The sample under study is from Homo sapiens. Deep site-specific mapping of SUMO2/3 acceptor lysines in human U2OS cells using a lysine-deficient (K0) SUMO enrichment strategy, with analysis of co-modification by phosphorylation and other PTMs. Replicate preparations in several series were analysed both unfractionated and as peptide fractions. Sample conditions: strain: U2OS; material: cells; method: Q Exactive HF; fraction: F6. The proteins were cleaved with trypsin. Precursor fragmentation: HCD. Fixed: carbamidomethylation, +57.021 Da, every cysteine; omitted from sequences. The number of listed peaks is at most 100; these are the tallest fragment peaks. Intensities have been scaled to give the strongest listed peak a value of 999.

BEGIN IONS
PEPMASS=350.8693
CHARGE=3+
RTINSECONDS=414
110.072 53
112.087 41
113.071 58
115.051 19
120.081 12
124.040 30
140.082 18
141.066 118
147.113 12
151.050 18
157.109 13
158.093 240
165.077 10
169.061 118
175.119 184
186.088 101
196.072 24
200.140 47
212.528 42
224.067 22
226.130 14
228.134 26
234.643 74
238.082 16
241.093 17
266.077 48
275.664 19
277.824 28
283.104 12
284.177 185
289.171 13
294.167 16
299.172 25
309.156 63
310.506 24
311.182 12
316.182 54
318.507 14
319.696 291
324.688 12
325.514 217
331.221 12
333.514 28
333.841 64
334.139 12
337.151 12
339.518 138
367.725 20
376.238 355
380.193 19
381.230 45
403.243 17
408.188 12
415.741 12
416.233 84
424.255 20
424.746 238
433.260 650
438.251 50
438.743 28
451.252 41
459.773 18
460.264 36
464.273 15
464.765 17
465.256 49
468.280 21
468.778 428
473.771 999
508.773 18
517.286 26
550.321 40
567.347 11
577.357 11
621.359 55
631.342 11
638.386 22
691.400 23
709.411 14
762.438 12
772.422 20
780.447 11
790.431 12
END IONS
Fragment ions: immonium H 110.07, immonium R-NH3 112.09, y1-H2O 157.11, a2 158.09, b2-NH3 169.06, y1 175.12, b2 186.09, int(NL-CO) 200.14, y3-NH3²⁺ 226.13, int(NL) 228.13, y3²⁺ 234.64, y4-NH3²⁺ 275.66, b3-NH3 283.10, y4²⁺ 284.18, int(HR) 294.17, int(ANL) 299.17, y5-NH3²⁺ 311.18, y5²⁺ 319.70, y2 331.22, y6-NH3²⁺ 367.73, y6²⁺ 376.24, y7-NH3²⁺ 424.75, y7²⁺ 433.26, b8²⁺ 438.74, y3-NH3 451.25, y8-NH3²⁺ 460.26, int(AVHR) 464.27, y3 468.28, y8²⁺ 468.78, y4-NH3 550.32, y4 567.35, y5-NH3 621.36, y5 638.39
Peptide matches:
* NANLAVHRR [0.99]
Modified residues: none
Formula: C43H75N19O12
Theoretical neutral mass: 1049.5843 Da
Precursor mass error: +1.7 ppm
Matched intensity: 57%
Organism: Homo sapiens
Observed mass: 1049.586 Da
Order taken from the database: none